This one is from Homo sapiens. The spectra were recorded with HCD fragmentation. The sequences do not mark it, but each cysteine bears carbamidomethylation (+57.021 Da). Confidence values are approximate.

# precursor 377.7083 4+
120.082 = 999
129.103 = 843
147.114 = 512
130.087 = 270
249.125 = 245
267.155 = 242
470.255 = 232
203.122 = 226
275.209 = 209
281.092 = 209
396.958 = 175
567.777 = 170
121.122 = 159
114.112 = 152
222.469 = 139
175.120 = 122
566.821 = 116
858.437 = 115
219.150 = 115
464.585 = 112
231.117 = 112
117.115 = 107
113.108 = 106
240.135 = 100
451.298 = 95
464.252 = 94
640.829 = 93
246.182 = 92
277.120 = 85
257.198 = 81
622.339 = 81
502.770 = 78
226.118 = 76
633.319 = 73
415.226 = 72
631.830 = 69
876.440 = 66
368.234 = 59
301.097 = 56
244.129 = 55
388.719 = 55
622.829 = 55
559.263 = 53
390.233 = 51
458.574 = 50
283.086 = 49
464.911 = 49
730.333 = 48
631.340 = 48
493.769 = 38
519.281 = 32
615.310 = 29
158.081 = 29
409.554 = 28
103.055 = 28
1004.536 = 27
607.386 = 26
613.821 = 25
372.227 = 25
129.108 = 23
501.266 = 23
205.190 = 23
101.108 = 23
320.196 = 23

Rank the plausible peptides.
#1 VFEKKDKNEDKK	0.99

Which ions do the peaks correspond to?
101.108 = immonium K; 120.082 = immonium F; 129.103 = y1-H2O; 130.087 = y1-NH3; 147.114 = y1; 219.150 = a2; 244.129 = b4-NH3++; 249.125 = internal FE-CO; 257.198 = y2-H2O; 275.209 = y2; 277.120 = internal FE; 372.227 = y3-H2O; 390.233 = y3; 470.255 = y11+++; 493.769 = y8-H2O++; 501.266 = y4-H2O; 502.770 = y8++; 519.281 = y4; 566.821 = y9++; 615.310 = y5-H2O; 622.339 = y10-H2O++; 622.829 = y10-NH3++; 631.340 = y10++; 633.319 = y5; 858.437 = y7-H2O; 876.440 = y7; 1004.536 = y8

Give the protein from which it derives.
Protein S100-A7A (S100A7A, Q86SG5), residues 58 to 69 (shared; other genes: 1).

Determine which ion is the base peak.
The m/z 120.082 peak is immonium F, meaning the immonium ion of phenylalanine.

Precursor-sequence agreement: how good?
The calculated value is m/z 377.7083, and the resulting error is -0.1 ppm.

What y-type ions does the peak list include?
y1, y2, y3, y4, y5, y7, y8, y9, y10 and y11.